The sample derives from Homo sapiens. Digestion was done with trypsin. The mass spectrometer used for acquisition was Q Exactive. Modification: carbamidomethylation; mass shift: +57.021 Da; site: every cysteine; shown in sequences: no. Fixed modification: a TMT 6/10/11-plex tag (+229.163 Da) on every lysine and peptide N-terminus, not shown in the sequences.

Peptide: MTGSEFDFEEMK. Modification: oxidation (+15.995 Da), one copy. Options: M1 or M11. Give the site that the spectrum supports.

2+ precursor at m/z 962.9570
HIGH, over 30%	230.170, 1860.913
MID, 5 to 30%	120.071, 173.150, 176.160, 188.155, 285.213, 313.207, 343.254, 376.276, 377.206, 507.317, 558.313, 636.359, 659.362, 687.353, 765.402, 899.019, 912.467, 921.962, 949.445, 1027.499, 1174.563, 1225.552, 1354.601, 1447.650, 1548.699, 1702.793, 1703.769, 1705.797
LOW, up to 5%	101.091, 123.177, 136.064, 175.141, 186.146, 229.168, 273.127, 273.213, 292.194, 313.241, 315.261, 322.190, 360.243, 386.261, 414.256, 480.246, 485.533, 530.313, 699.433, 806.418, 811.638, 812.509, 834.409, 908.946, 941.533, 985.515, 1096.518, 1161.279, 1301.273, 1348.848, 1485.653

Site: M1. Peptide: M[Oxidation]TGSEFDFEEMK. What is seen for y2 at 507.317, y3 at 636.359 and y5 at 912.467 fits M1 and does not fit M11.

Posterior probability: 99%
Peaks accounted for:
tag ion 230.170
y1 376.276
b1 377.206
b2-CH4SO 414.256
y2 507.317
b4-CH4SO 558.313
y3 636.359
b5-CH4SO 687.353
y4 765.402
y5 912.467
b7-CH4SO 949.445
y6 1027.499
b8-CH4SO 1096.518
y7 1174.563
b9-CH4SO 1225.552
b10-CH4SO 1354.601
y10 1447.650
y11 1548.699